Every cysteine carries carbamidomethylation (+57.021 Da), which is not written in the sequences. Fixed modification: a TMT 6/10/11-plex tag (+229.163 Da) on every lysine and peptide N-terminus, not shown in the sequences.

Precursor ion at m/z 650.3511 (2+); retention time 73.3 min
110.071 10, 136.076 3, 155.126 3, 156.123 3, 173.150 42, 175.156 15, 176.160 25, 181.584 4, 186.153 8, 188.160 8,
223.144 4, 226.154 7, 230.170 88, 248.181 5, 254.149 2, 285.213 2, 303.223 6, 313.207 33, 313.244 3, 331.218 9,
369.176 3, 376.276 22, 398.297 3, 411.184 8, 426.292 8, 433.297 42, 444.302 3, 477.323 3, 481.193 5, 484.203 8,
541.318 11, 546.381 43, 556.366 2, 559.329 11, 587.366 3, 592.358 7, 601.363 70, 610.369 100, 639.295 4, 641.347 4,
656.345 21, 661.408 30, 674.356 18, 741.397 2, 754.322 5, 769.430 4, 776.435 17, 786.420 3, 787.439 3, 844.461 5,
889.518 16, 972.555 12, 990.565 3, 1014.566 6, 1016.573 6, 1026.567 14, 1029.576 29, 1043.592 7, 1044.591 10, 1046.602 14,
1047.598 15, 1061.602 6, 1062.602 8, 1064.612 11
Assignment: T(+79.97)IDDIGK [65%]; alternatively T(+79.97)LDDIGK [35%]
The sequence fits with Ile and with Leu.
Precursor neutral mass: 1298.688 Da
Matched peaks (best match): y1 (376.28); y2 (433.30); y3 (546.38); y4 (661.41); y5 (776.44); y6 (889.52); b1 (411.18); b3 (639.30); b4 (754.32); b2-98 (426.29); b3-98 (541.32); b4-98 (656.35); b5-98 (769.43); parent-98^2 (601.36); parent-18^2 (641.35); intact tag (230.17)

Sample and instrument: Sample source (organism): Plasmodium falciparum 3D7. The study examines the role of the calcium-dependent phosphatase PP7 in asexual blood-stage Plasmodium falciparum using a rapamycin-inducible DiCre gene disruption line. Schizonts from vehicle (DMSO) and rapamycin-treated PP7-HA:loxP parasites (five replicates each) were pooled into one TMT10plex set for phosphoproteomics, so each run mixes both conditions. The proteins underwent trypsin digestion. MS/MS on Orbitrap Eclipse, fragmentation by HCD.